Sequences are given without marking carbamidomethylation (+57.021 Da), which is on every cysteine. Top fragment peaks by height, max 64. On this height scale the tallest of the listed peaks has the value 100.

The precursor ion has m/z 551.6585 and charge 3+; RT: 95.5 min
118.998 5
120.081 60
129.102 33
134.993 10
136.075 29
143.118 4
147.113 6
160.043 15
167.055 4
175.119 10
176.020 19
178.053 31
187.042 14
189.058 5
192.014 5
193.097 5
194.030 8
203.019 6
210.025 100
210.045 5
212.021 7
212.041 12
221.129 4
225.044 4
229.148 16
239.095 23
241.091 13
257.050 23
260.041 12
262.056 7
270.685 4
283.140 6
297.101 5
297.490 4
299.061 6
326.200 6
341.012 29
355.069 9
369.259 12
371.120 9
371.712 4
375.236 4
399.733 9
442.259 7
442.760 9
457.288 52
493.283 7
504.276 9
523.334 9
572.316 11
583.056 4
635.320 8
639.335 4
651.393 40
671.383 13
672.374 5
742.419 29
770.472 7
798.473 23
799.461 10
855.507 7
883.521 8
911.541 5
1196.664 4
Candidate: RIVPGQFLAVDPKGR, 0.99
Mods: none
Precursor error: +0.9 ppm
Share of listed intensity explained: 34%
Cleavages seen: 9 of 14
Residues whose order the peaks leave open: R1-V3, P4-G5, P12-G14
Matched peaks: 120.081 is immonium F, 457.288 is y4, 651.393 is b6, 742.419 is y7, 229.148 is y4++, 671.383 is y6, 369.259 is b3, 572.316 is y5, 175.119 is y1, 399.733 is b7++, 523.334 is b5, 855.507 is y8, 493.283 is y9-NH3++, 283.140 is internal PGQ, 326.200 is b6++, 911.541 is b8, 1196.664 is b11, 371.712 is y7++

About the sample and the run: Organisms in this study: Homo sapiens and Mus musculus. The peptides result from digestion with trypsin. Instrument = Q Exactive.